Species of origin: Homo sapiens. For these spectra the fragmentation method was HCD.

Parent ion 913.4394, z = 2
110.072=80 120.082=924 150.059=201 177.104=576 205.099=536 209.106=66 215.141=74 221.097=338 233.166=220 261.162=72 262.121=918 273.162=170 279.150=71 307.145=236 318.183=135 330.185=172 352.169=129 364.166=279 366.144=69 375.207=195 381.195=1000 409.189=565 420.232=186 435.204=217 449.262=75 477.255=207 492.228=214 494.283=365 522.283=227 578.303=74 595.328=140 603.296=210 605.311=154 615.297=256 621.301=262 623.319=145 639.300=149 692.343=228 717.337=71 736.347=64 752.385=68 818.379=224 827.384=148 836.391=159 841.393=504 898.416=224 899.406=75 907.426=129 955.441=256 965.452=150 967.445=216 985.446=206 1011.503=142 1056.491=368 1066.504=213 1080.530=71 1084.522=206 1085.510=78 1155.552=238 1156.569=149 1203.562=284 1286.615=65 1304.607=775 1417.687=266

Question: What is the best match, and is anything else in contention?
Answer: GFGFITFTNPEHASVAM, 0.99

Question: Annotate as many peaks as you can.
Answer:
Imm-H: 110.072
Imm-F: 120.082
y1: 150.059
a2: 177.104
b2: 205.099
internal HA: 209.106
internal IT: 215.141
y2: 221.097
internal FI-CO: 233.166
internal FI: 261.162
b3: 262.121
internal GFI: 318.183
internal FGF: 352.169
internal PEH: 364.166
a4: 381.195
b4: 409.189
internal PEHA: 435.204
a6: 595.328
b6-H2O: 605.311
y6: 615.297
internal PEHASV: 621.301
b6: 623.319
b7-H2O: 752.385
y8: 841.393
y9: 955.441
y10: 1056.491
y11: 1203.562
y12: 1304.607
y13: 1417.687

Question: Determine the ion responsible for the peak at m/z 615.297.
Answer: m/z 615.297 corresponds to y6, i.e. the last 6 residues (HASVAM), charge 1+.

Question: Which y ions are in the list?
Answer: y1, y2, y6, y8, y9, y10, y11, y12 and y13.

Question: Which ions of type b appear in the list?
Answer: b2, b3, b4 and b6.

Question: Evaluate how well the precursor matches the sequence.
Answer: Computed m/z 913.4325, giving +7.5 ppm error.